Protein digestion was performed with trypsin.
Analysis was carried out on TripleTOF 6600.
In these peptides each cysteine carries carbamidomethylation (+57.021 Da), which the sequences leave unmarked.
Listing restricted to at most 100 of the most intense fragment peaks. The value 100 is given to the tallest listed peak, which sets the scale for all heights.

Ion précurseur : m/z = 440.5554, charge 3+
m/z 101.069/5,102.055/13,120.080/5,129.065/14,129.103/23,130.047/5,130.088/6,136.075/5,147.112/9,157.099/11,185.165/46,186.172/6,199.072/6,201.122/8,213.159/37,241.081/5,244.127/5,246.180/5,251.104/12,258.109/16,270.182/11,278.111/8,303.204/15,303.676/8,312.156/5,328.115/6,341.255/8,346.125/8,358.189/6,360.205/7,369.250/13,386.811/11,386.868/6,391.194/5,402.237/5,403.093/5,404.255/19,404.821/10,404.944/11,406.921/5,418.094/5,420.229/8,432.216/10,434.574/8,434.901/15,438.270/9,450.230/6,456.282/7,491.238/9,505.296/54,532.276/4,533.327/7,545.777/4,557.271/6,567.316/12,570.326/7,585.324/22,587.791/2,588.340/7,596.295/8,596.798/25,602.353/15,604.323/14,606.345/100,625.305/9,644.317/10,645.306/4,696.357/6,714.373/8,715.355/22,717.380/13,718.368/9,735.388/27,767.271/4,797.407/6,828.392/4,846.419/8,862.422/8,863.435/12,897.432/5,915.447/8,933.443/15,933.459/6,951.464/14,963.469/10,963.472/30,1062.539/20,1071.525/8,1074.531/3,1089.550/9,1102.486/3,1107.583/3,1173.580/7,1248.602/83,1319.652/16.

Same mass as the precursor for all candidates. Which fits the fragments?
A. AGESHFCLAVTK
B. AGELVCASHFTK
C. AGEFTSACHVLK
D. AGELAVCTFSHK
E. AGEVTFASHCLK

E; AGEVTFASHCLK.

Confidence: 90%
Matched peaks: 1248.602 = y11, 963.472 = y8, 129.103 = y1-18, 715.355 = y6, 1062.539 = y9, 258.109 = b3, 129.065 = b2, 102.055 = immonium E, 644.317 = y5, 147.112 = y1, 420.229 = y3, 596.295 = y10^2, 862.422 = y7, 1173.580 = y10-18, 130.088 = y1-17, 101.069 = a2, 120.080 = immonium F